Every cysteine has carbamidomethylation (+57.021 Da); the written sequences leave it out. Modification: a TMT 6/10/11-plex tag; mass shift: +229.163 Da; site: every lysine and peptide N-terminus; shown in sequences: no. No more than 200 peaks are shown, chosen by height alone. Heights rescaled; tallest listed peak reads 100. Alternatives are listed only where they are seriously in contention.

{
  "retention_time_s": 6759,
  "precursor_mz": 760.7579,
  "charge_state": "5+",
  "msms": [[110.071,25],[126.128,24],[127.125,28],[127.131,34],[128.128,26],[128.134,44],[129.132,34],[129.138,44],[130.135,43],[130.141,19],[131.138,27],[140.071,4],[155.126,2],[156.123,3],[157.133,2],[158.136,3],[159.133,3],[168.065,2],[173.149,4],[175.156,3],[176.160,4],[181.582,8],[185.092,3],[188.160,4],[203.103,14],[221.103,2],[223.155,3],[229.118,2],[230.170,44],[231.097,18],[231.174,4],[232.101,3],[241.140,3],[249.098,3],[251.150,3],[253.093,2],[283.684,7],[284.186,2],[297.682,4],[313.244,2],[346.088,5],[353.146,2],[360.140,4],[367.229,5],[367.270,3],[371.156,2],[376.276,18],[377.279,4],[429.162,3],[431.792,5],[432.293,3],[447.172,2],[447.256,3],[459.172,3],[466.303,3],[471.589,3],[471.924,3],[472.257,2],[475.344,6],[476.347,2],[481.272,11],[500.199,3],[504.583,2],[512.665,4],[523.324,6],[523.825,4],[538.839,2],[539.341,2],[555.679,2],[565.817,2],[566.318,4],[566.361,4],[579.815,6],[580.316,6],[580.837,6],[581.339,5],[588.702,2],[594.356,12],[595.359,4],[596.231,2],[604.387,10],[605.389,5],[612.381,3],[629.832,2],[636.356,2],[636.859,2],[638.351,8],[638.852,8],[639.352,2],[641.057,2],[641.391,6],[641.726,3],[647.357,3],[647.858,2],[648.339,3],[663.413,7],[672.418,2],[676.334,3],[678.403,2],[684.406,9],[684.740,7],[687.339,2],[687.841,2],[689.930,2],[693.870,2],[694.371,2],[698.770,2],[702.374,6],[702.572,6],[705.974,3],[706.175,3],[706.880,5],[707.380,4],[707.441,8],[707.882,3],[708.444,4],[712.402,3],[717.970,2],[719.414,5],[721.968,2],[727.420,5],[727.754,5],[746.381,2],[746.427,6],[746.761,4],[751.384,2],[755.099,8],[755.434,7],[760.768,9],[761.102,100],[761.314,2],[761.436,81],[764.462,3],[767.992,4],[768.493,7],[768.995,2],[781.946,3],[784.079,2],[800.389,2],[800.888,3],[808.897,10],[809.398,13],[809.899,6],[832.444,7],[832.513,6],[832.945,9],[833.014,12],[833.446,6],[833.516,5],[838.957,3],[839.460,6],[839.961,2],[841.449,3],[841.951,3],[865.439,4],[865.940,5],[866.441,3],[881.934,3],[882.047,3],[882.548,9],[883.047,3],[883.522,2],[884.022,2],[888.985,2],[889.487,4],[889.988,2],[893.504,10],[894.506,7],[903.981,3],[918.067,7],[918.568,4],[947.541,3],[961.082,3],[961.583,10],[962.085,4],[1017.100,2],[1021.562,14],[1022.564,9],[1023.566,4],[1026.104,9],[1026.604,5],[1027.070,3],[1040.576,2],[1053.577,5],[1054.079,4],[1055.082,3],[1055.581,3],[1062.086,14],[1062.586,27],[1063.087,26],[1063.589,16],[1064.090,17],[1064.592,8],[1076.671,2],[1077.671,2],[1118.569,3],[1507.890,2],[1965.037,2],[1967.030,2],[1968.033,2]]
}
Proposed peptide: HNIIGEQHLDDDLLS(ph)S(ph)IHDDNS(ph)EKK - fairly confident
Modifications: phosphorylation on S15, phosphorylation on S16 and phosphorylation on S22
Elemental formula: C144[13C]12H253N39[15N]3O61P3
Theoretical neutral mass: 3798.7513 Da
Share of listed intensity explained: 46%
Bond coverage: 18 of 24
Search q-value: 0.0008
Protein: Protein DOP1 homolog PFC0245c (PFC0245c, O97239)
Protein positions: 351-375
Organism: Plasmodium falciparum
Neutral mass: 3798.753 Da
Stretches of unproven order: L14-H18, D20-S22
Assignments:
ion	m/z
immonium H	110.071
tag reporter	126.128
tag reporter	127.125
tag reporter	127.131
tag reporter	128.128
tag reporter	128.134
tag reporter	129.132
tag reporter	129.138
tag reporter	130.135
tag reporter	130.141
tag reporter	131.138
tag ion	230.170
tag ion+i	231.174
b2(2+)	241.140
b3(2+)	297.682
internal-DDD	346.088
b1	367.229
y2(2+)	367.270
y1	376.276
y1+i	377.279
y3(2+)	431.792
y3(2+)+i	432.293
b6(2+)	447.256
internal-LDDD	459.172
y4-H3PO4(2+)	466.303
b2	481.272
y5-H3PO4(2+)	523.324
y5-H3PO4(2+)+i	523.825
a3	566.361
b8(2+)	579.815
b8(2+)+i	580.316
y6-H3PO4(2+)	580.837
y6-H3PO4(2+)+i	581.339
b3	594.356
b3+i	595.359
y6(2+)	629.832
b9(2+)	636.356
b9(2+)+i	636.859
y7-H3PO4(2+)	638.351
y7-H3PO4(2+)+i	638.852
y7-H3PO4(2+)+2i	639.352
y7(2+)	687.339
y7(2+)+i	687.841
b10(2+)	693.870
b10(2+)+i	694.371
y8-H3PO4(2+)	706.880
y8-H3PO4(2+)+i	707.380
b4	707.441
y8-H3PO4(2+)+2i	707.882
b4+i	708.444
b11(2+)	751.384
b5	764.462
b12-NH3(2+)	800.389
b12-NH3(2+)+i	800.888
b12(2+)	808.897
b12(2+)+i	809.398
b12(2+)+2i	809.899
b13(2+)	865.439
b13(2+)+i	865.940
b13(2+)+2i	866.441
b6	893.504
b6+i	894.506
b7	1021.562
b7+i	1022.564
b7+2i	1023.566

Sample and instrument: organism=Plasmodium falciparum 3D7. The sample: strain: 3D7 DiCre PP7-HA:loxP; material: schizonts (saponin-lysed parasite pellet); medium: RPMI 1640 with Albumax II in human erythrocytes; extract: SMOAC phosphopeptide enrichment, basic reversed-phase fractionation; tmt channels: vehicle (DMSO) vs rapamycin-induced PP7 disruption, 5 each; fraction: fraction 4. Protease used: trypsin. Note that the data were acquired on Orbitrap Eclipse with HCD fragmentation.